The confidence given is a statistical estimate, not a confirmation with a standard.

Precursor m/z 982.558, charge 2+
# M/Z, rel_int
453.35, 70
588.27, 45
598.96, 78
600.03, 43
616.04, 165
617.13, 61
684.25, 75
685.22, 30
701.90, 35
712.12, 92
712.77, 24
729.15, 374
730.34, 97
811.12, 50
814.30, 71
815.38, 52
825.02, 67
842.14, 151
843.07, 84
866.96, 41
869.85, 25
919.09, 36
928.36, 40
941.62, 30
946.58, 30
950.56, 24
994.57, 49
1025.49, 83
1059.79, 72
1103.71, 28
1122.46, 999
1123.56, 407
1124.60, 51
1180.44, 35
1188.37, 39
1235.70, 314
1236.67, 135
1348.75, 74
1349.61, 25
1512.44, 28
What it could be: {"[+57.0215]-APQVYILPPPAEQLSRK": "speculative"}
Measured neutral mass: 1963.101 Da
Peak annotations:
453.35 b4
588.27 a5
616.04 b5
617.13 b5 M+1
712.12 b6-NH3
729.15 b6
730.34 b6 M+1
842.14 b7
843.07 b7 M+1
869.85 y15++
928.36 y8
1025.49 y9
1122.46 y10
1123.56 y10 M+1
1235.70 y11
1236.67 y11 M+1
1348.75 y12
1349.61 y12 M+1

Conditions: The sample was sourced from Mus musculus. Conditions of this sample: material: heart ventricle lysate. enzyme=trypsin. The spectra come from LTQ Orbitrap Discovery, and fragmentation was by CID. MS2 resolution: low (0.5 m/z tolerance).